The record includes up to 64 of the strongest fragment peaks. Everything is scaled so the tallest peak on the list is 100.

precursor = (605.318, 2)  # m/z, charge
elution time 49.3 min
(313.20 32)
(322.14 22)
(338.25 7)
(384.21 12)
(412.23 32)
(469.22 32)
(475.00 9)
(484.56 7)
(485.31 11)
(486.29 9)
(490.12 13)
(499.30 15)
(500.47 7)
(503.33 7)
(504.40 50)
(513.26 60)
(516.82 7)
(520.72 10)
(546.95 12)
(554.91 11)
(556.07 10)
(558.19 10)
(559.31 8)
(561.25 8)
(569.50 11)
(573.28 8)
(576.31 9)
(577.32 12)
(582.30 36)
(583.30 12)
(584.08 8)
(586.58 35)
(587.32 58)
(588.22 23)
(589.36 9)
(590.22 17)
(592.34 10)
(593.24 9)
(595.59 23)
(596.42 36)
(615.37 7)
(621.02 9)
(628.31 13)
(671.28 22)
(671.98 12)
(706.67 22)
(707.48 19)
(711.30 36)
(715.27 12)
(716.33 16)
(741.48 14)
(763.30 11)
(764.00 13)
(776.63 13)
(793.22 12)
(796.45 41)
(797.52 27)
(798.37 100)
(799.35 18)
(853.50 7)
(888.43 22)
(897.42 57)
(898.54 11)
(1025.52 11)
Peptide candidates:
1. ALQVSELM(ox)FR - 99%
Mods: oxidation on M8
Formula: C53H88N14O16S
Calculated monoisotopic mass: 1208.6223 Da
Precursor neutral mass: 1208.621 Da
Fragment annotation:
(313.20 32) b(3)
(322.14 22) y(2)
(338.25 7) n/a
(384.21 12) a(4)
(412.23 32) b(4)
(469.22 32) y(3)
(475.00 9) n/a
(484.56 7) n/a
(485.31 11) n/a
(486.29 9) n/a
(490.12 13) n/a
(499.30 15) b(5)
(500.47 7) n/a
(503.33 7) n/a
(504.40 50) n/a
(513.26 60) y(8)^2+
(516.82 7) n/a
(520.72 10) n/a
(546.95 12) n/a
(554.91 11) n/a
(556.07 10) n/a
(558.19 10) n/a
(559.31 8) n/a
(561.25 8) n/a
(569.50 11) n/a
(573.28 8) n/a
(576.31 9) n/a
(577.32 12) n/a
(582.30 36) y(4)
(583.30 12) y(4) M+1
(584.08 8) n/a
(586.58 35) n/a
(587.32 58) n/a
(588.22 23) n/a
(589.36 9) n/a
(590.22 17) n/a
(592.34 10) n/a
(593.24 9) n/a
(595.59 23) n/a
(596.42 36) precursor-H2O^2+
(615.37 7) n/a
(621.02 9) n/a
(628.31 13) b(6)
(671.28 22) n/a
(671.98 12) n/a
(706.67 22) n/a
(707.48 19) n/a
(711.30 36) y(5)
(715.27 12) n/a
(716.33 16) n/a
(741.48 14) b(7)
(763.30 11) n/a
(764.00 13) n/a
(776.63 13) n/a
(793.22 12) n/a
(796.45 41) n/a
(797.52 27) n/a
(798.37 100) y(6)
(799.35 18) y(6) M+1
(853.50 7) n/a
(888.43 22) b(8)
(897.42 57) y(7)
(898.54 11) y(7) M+1
(1025.52 11) y(8)

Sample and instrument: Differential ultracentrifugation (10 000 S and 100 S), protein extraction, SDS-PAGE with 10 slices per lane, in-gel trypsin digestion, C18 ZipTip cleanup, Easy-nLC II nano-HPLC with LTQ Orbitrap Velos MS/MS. Recorded for this sample: run type: fraction series; organism: Methanosaeta and Candidatus Velamenicoccus archaeovorus (enrichment culture); material: cells; medium: methanogenic medium with limonene as carbon source; fraction: gel slice 02. The proteins underwent trypsin digestion. Data were collected with CID fragmentation on LTQ Orbitrap Velos. Fragment tolerance: 0.5 m/z.